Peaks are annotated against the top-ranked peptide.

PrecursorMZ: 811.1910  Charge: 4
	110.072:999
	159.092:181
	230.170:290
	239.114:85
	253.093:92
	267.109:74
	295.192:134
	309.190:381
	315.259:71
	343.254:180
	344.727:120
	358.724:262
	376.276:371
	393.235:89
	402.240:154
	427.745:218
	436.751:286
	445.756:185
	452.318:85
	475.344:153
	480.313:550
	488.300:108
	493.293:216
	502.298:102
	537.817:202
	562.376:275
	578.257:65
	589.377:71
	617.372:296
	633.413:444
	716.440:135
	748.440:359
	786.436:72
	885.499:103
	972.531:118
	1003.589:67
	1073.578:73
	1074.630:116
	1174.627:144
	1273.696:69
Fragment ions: 110.072 imm(H), 159.092 imm(W), 230.170 tag ion, 239.114 int(HT), 253.093 int(HD), 267.109 int(EH), 309.190 b3²⁺, 315.259 a1, 343.254 b1, 358.724 b4²⁺, 376.276 y1, 393.235 b5-H2O²⁺, 402.240 b5²⁺, 436.751 b6-H2O²⁺, 445.756 b6²⁺, 452.318 a2, 475.344 y2, 480.313 b2, 493.293 b7-H2O²⁺, 502.298 b7²⁺, 537.817 b8²⁺, 562.376 y3, 589.377 a3, 617.372 b3, 633.413 y4, 716.440 b4, 748.440 y5, 885.499 y6, 972.531 y7, 1003.589 b7, 1073.578 y8, 1074.630 b8, 1174.627 y9, 1273.696 y10
Best candidate: [+229.1629]-LHHVSSLAWLDEHTLVTTSHDASVK[+229.1629]
Posterior probability: 99%
Theoretical neutral mass: 3240.7297 Da
Bond coverage: 18 of 24
Protein's organism: Homo sapiens

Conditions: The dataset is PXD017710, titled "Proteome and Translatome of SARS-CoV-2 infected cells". Sampled organism(s): Homo sapiens. Experimental condition: run type: fraction series; material: cells; fraction: 7. Cleavage enzyme: trypsin. Spectra from Q Exactive HF, fragmentation method HCD.